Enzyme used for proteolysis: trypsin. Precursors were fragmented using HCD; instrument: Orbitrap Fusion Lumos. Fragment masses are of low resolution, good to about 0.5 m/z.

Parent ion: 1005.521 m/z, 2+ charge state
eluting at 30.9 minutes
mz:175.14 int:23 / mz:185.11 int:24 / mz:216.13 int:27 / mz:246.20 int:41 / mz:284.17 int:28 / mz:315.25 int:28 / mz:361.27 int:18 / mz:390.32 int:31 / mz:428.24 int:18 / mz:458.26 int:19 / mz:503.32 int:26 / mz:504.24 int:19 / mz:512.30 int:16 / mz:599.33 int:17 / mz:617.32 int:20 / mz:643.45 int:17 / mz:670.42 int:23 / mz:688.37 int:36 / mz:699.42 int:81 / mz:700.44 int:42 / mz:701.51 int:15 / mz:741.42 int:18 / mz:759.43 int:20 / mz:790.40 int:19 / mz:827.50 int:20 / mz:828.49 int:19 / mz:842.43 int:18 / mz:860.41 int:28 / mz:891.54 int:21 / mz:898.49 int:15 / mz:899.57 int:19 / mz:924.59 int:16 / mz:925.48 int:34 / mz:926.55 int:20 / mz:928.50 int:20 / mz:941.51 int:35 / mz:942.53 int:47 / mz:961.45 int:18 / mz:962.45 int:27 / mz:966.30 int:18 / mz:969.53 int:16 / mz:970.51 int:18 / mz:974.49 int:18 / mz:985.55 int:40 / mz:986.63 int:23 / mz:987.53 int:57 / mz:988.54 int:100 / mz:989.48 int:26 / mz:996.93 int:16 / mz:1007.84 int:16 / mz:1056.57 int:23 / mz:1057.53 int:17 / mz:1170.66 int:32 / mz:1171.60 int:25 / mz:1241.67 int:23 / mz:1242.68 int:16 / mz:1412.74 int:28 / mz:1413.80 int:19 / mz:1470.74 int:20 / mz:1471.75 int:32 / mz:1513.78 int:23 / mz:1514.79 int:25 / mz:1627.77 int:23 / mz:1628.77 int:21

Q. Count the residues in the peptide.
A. 22 residues long.

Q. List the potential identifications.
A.
1. ALVVNTGNANAGTGAPGLADAR (prob. 99%)

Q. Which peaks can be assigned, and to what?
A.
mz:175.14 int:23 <y1> / mz:185.11 int:24 <b2> / mz:216.13 int:27 <?> / mz:246.20 int:41 <y2> / mz:284.17 int:28 <b3> / mz:315.25 int:28 <?> / mz:361.27 int:18 <y3> / mz:390.32 int:31 <?> / mz:428.24 int:18 <?> / mz:458.26 int:19 <?> / mz:503.32 int:26 <?> / mz:504.24 int:19 <?> / mz:512.30 int:16 <?> / mz:599.33 int:17 <?> / mz:617.32 int:20 <?> / mz:643.45 int:17 <?> / mz:670.42 int:23 <?> / mz:688.37 int:36 <?> / mz:699.42 int:81 <y7> / mz:700.44 int:42 <y7 isotope> / mz:701.51 int:15 <?> / mz:741.42 int:18 <a8> / mz:759.43 int:20 <?> / mz:790.40 int:19 <?> / mz:827.50 int:20 <y9> / mz:828.49 int:19 <?> / mz:842.43 int:18 <?> / mz:860.41 int:28 <?> / mz:891.54 int:21 <?> / mz:898.49 int:15 <?> / mz:899.57 int:19 <?> / mz:924.59 int:16 <?> / mz:925.48 int:34 <?> / mz:926.55 int:20 <?> / mz:928.50 int:20 <y10> / mz:941.51 int:35 <?> / mz:942.53 int:47 <?> / mz:961.45 int:18 <?> / mz:962.45 int:27 <?> / mz:966.30 int:18 <?> / mz:969.53 int:16 <?> / mz:970.51 int:18 <?> / mz:974.49 int:18 <?> / mz:985.55 int:40 <y11> / mz:986.63 int:23 <y11 isotope> / mz:987.53 int:57 <?> / mz:988.54 int:100 <?> / mz:989.48 int:26 <?> / mz:996.93 int:16 <?> / mz:1007.84 int:16 <?> / mz:1056.57 int:23 <y12> / mz:1057.53 int:17 <y12 isotope> / mz:1170.66 int:32 <y13> / mz:1171.60 int:25 <y13 isotope> / mz:1241.67 int:23 <y14> / mz:1242.68 int:16 <y14 isotope> / mz:1412.74 int:28 <y16> / mz:1413.80 int:19 <y16 isotope> / mz:1470.74 int:20 <?> / mz:1471.75 int:32 <?> / mz:1513.78 int:23 <y17> / mz:1514.79 int:25 <y17 isotope> / mz:1627.77 int:23 <y18> / mz:1628.77 int:21 <y18 isotope>

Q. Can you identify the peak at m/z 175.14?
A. That peak, m/z 175.14, is y1: the last residue (R), charge 1+.